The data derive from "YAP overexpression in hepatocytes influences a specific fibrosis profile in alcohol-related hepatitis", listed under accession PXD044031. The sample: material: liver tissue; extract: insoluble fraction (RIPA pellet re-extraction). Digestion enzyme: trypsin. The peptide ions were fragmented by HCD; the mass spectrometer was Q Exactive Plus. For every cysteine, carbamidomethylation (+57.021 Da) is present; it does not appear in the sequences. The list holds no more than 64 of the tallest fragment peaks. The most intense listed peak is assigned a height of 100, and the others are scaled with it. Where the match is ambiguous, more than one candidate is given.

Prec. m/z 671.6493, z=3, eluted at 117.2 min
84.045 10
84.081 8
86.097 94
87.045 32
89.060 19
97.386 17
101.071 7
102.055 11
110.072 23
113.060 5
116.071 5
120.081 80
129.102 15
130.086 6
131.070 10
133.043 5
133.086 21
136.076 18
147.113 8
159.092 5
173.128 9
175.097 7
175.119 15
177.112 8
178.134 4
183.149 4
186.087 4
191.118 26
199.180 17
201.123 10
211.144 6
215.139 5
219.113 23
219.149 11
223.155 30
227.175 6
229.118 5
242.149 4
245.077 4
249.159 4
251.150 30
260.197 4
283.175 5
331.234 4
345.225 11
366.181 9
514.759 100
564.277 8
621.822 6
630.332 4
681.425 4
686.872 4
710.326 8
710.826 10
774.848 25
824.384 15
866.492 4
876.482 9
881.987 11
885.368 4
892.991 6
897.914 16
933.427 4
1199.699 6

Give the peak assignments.
y1 +R at 175.119; y3 +AV at 345.225; y9²⁺ at 514.759; y12²⁺ +FED at 710.326; y13²⁺ +E at 774.848; y14²⁺ +V at 824.384; y15²⁺ +F at 897.914; y16²⁺ +A at 933.427; b2 +FA at 219.113; b3 +F at 366.181; a2 at 191.118; immonium E-H2O at 84.045; immonium E at 102.055; immonium F at 120.081; y12²⁺ 13C at 710.826

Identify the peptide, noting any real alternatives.
FAFVEFEDPRDAEDAVR
Assignment confidence: 0.99

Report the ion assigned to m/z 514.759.
What appears at m/z 514.759 is y9²⁺, namely the last 9 residues (PRDAEDAVR), charge 2+.

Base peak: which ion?
At m/z 514.759 the ion is y9²⁺, which denotes the last 9 residues (PRDAEDAVR), charge 2+.